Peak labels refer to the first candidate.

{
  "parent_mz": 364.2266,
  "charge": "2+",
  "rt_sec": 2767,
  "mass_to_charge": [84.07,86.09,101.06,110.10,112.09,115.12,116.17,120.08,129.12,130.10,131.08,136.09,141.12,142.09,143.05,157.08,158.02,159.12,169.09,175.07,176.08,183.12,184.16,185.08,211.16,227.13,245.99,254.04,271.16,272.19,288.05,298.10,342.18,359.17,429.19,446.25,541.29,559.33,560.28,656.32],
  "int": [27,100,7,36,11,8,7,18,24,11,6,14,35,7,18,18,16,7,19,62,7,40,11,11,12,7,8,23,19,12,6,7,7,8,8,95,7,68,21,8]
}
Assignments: {"y1": 175.07, "y2": 288.05, "y3": 359.17, "y4": 446.25, "y5": 559.33, "y6": 656.32, "b2": 169.09, "y1-H2O": 157.08, "y3-NH3": 342.18, "y4-NH3": 429.19, "y5-H2O": 541.29, "a2": 141.12, "a3": 254.04, "y2-NH3 or y5-H2O++": 271.16, "imm. L/I": 86.09, "y5 M+1": 560.28}
Proposed peptides:
* APLSALR: 95%
Calculated monoisotopic mass: 726.4388 Da
Precursor error: -0.2 ppm
Explained intensity: 60%
Source protein: Penicillin-binding protein 1B (mrcB, P02919)
Position in protein: 635-641
Protein's organism: Escherichia coli
Measured neutral mass: 726.439 Da
Stretches of unproven order: none

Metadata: Organism(s): Escherichia coli. The study compares the proteome of an ancestral methanol-dependent Escherichia coli strain (BW25113 ΔfrmA ΔtpiA expressing mdh, hps and phi) grown on methanol plus pyruvate with that of an evolved synthetic methylotroph grown on methanol alone. Five biological replicate cultures per strain were harvested at mid-exponential phase and analysed by label-free proteomics. Recorded for this sample: material: cells. enzyme=trypsin. Acquisition instrument: Orbitrap Fusion Lumos. The fragment scans are low resolution (about ±0.5 m/z).